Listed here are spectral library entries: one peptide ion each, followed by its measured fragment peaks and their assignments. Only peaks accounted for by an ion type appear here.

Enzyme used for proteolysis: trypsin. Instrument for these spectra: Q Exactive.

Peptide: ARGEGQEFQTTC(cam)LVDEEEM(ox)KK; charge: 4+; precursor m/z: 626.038
120.081, 100 (imm F)
129.102, 49 (y1-H2O)
130.086, 15 (y1-NH3)
133.043, 21 (imm C(cam))
147.113, 20 (y1)
186.088, 7 (GQ internal)
211.119, 9 (b2-NH3)
246.127, 12 (C(cam)L-CO internal)
262.085, 6 (TC(cam) internal)
274.122, 7 (C(cam)L internal)
275.208, 7 (y2)
276.135, 10 (FQ internal)
386.216, 5 (a4)
414.210, 13 (b4)
422.245, 6 (y3)
438.203, 6 (b8²⁺)
471.232, 15 (b5)
487.291, 5 (y4-CH4SO)
571.294, 11 (a6)
599.289, 33 (b6)
680.332, 5 (y5)
700.337, 28 (a7)
711.310, 5 (b7-NH3)
728.332, 52 (b7)
745.373, 7 (y6-CH4SO)
809.367, 10 (y6)
847.407, 6 (a8)
860.399, 19 (y7-CH4SO)
875.398, 13 (b8)
924.396, 21 (y7)
959.465, 14 (y8-CH4SO)
1023.467, 14 (y8)
1072.557, 8 (y9-CH4SO)
1136.554, 7 (y9)
Confidence in the match: firm, 99%